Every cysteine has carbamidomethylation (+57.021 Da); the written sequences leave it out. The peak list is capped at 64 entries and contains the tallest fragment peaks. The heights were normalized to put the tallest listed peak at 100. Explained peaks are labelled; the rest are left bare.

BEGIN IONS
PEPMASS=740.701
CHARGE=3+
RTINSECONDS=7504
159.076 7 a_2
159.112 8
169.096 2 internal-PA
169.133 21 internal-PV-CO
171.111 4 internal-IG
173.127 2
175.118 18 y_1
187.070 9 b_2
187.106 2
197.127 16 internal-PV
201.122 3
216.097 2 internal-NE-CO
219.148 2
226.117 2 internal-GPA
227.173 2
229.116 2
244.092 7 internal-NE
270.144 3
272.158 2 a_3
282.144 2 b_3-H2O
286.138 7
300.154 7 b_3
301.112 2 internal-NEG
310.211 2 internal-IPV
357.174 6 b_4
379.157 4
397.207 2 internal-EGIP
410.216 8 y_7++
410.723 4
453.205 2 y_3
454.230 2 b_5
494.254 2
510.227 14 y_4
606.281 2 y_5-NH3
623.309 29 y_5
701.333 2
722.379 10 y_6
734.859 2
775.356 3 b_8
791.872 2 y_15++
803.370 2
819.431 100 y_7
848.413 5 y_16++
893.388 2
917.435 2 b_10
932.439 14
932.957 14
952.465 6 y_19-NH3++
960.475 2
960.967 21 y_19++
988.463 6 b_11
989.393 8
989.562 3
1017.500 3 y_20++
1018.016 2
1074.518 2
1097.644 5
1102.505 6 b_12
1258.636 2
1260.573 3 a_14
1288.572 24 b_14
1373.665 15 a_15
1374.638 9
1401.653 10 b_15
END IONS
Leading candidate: DAIGPAIDAAANEGIPVIGYDR + a sodium ion in place of a proton (+21.982 Da) (site open)
Certainty: fairly high
Neutral mass: 2219.081 Da

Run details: Proteins were cut into peptides with trypsin. Spectrometer: Q Exactive.